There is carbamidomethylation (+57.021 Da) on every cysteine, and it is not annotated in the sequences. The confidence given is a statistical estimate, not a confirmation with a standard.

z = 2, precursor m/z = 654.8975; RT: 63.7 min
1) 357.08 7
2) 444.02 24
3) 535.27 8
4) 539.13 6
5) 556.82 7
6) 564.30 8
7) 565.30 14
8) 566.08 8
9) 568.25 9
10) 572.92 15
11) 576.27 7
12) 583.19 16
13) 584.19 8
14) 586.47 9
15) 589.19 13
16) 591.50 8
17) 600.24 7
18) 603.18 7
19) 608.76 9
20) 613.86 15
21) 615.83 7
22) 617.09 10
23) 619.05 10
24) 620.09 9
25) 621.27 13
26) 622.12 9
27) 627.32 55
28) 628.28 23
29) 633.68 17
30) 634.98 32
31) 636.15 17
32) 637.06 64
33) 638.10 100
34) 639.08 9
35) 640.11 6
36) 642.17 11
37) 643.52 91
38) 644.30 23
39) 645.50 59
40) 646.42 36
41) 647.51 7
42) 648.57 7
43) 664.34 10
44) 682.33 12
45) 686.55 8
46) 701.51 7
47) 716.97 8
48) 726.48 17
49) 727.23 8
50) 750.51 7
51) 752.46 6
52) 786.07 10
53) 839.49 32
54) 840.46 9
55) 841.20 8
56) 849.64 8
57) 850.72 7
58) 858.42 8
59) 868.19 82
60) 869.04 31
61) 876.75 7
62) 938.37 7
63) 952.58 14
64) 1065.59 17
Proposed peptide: ENLILVPALAQK
Assignment confidence: confident
Modified residues: none
Chemical formula: C60H105N15O17
Calculated monoisotopic mass: 1307.7813 Da
Mass error: -0.6 ppm
Backbone bonds with an ion: 5 of 11
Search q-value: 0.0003
Neutral mass: 1307.780 Da
Residues whose order the peaks leave open: E1-N2, P7-K12
Assigned peaks: b3 357.08 | b5-H2O 565.30 | b5 583.19 | b5 isotope 584.19 | y6 627.32 | y6 isotope 628.28 | precursor-H2O 2+ 645.50 | b6-H2O 664.34 | b6 682.33 | y7 726.48 | y8 839.49 | y8 isotope 840.46 | y9 952.58 | y10 1065.59

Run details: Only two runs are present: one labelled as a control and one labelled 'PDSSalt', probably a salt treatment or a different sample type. Cleaved with trypsin. Fragmentation type: CID. Fragment m/z values are accurate only to about 0.5.